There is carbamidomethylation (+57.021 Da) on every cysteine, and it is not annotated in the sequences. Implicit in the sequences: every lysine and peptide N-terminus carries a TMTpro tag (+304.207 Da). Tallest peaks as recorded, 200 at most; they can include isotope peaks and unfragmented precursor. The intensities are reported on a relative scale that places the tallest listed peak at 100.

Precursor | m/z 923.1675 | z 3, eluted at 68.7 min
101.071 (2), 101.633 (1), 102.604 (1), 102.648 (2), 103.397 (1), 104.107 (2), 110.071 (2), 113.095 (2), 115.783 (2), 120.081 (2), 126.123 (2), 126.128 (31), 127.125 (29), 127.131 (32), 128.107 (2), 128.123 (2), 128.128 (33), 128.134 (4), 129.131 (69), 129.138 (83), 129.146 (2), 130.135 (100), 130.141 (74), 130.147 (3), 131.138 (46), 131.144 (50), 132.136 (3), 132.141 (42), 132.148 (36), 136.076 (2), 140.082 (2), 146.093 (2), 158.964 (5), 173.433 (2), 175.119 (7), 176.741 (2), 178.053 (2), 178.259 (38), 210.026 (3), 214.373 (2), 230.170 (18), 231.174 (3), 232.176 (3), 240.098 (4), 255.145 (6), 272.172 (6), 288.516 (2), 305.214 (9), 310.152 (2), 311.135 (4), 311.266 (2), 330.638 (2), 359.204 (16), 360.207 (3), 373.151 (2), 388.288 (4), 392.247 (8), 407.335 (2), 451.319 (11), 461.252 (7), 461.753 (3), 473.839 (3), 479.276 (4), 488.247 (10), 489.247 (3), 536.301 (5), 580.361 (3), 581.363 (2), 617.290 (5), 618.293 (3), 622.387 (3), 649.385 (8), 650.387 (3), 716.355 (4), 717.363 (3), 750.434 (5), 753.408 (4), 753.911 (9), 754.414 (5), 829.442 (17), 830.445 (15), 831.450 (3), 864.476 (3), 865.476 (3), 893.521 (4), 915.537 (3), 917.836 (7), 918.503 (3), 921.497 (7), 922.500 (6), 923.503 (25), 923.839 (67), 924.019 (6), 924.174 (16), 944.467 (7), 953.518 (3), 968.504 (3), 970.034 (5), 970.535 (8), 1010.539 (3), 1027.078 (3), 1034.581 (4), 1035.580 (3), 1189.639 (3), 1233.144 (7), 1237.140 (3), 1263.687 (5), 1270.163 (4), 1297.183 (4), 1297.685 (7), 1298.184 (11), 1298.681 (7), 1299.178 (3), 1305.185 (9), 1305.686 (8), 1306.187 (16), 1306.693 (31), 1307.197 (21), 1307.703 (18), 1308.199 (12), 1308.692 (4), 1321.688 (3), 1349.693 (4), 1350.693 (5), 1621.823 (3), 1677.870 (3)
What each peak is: 175.119 [y1], 272.172 [y2], 359.204 [y3], 488.247 [y4], 617.290 [y5], 716.355 [y6], 829.442 [y7], 944.467 [y8], 753.408 [y10 2+], 392.247 [b1], 479.276 [b2], 536.301 [b3], 649.385 [b4], 750.434 [b5], 864.476 [b6], 921.497 [b7], 1034.581 [b8], 970.034 [b13 2+], 255.145 [y2-NH3], 305.214 [whole tag], 126.123 [reporter], 126.128 [reporter], 127.125 [reporter], 127.131 [reporter], 128.123 [reporter], 128.128 [reporter], 128.134 [reporter], 129.131 [reporter], 129.138 [reporter], 129.146 [reporter], 130.135 [reporter], 130.141 [reporter], 130.147 [reporter], 131.138 [reporter], 131.144 [reporter], 132.136 [reporter], 132.141 [reporter], 132.148 [reporter], 360.207 [y3 M+1], 489.247 [y4 M+1], 618.293 [y5 M+1], 650.387 [b4 M+1], 717.363 [y6 M+1], 830.445 [y7 M+1], 831.450 [y7 M+2], 865.476 [b6 M+1], 922.500 [b7 M+1], 970.535 [b13 2+ M+1], 1035.580 [b8 M+1]
Putative IDs:
  SSGLTNGILDEKDIVEESPR | good, 90%
Chemical formula: C106[13C]14H201N27[15N]4O42 | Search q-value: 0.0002 | Source protein: Guanine nucleotide-binding protein-like 3 (Gnl3, Q8CI11) | Residues: 451-470 | Organism: Mus musculus | Precursor neutral mass: 2766.481 Da | Residues whose order the peaks leave open: L9-D10, E11-K12

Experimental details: Taxonomy: Mus musculus. Sample conditions: material: heart. Enzyme: trypsin. Setup: Orbitrap Fusion Lumos, HCD.